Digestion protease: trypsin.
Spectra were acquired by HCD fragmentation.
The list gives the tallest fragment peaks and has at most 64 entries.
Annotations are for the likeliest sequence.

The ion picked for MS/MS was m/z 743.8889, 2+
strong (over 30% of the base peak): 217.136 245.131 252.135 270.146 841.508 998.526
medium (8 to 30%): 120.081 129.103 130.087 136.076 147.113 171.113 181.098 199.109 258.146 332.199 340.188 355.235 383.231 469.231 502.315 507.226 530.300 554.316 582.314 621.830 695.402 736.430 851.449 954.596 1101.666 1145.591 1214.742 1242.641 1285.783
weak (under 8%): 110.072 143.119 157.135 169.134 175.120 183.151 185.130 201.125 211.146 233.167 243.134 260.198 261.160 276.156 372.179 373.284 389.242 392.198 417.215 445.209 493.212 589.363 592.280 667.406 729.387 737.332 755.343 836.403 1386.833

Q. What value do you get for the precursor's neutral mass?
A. By the relation M = (m/z − 1.00728) × 2, M is 1485.763 Da.

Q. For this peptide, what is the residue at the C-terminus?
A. That is lysine (K).

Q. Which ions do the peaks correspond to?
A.
147.113  y1
276.156  y2
389.242  y3
589.363  y5
736.430  y6
851.449  y7
998.526  y8
1145.591  y9
1242.641  y10
621.830  y10(2+)
245.131  b2
129.103  y1-H2O
130.087  y1-NH3
258.146  y2-H2O
217.136  a2
392.198  internal-PFF
507.226  internal-PFFD
755.343  internal-PFFDFT
120.081  F immonium

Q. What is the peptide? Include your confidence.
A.
1. MIPFFDFTVIEK (firm)

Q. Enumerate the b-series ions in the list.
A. b2.

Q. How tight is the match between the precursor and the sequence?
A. By calculation the m/z is 743.8862, which means an error of +3.7 ppm.

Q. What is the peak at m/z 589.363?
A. m/z 589.363 is identified as y5, representing the last 5 residues (TVIEK), charge 1+.

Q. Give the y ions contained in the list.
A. y1, y2, y3, y5, y6, y7, y8, y9 and y10.